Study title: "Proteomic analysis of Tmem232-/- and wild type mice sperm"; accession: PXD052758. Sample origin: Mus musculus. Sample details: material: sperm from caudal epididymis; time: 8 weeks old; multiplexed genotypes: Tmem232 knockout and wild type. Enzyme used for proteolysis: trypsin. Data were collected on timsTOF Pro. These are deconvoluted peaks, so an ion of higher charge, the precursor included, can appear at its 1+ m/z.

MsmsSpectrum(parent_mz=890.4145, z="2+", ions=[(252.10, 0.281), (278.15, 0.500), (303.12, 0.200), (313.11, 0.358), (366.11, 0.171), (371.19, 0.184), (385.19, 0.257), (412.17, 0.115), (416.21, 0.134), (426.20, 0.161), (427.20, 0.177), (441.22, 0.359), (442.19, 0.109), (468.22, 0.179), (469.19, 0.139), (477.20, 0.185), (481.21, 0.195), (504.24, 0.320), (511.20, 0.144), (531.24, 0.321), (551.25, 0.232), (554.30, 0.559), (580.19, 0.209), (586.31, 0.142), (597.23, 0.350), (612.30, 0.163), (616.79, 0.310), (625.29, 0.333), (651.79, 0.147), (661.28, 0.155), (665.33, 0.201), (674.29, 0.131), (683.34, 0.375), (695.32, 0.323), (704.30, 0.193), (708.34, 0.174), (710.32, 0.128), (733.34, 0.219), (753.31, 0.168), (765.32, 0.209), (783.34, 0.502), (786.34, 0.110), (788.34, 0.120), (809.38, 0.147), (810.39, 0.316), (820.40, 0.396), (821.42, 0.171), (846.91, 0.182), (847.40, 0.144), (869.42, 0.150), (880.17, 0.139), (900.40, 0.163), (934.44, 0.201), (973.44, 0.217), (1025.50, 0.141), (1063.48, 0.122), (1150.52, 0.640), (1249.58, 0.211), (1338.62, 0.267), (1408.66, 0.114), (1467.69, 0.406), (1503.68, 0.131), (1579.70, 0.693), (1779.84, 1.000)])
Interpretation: SLDGASVSENHEIYMK [99%]
Elemental formula: C75H118N20O28S
Calculated monoisotopic mass: 1778.8145 Da
Precursor mass error: -0.0 ppm
Intensity explained: 38%
Order taken from the database: D3-S6, M15-K16
Peak identities: 278.15 -> y(2) | 426.20 -> b(5)-H2O | 441.22 -> y(3) | 531.24 -> b(6) | 554.30 -> y(4) | 612.30 -> b(7)-H2O | 616.79 -> y(10)-NH3++ | 625.29 -> y(10)++ | 665.33 -> y(5)-H2O | 683.34 -> y(5) | 695.32 -> y(12)-H2O++ | 820.40 -> y(6) | 846.91 -> y(15)++ | 934.44 -> y(7) | 1063.48 -> y(8) | 1150.52 -> y(9) | 1249.58 -> y(10) | 1579.70 -> y(14)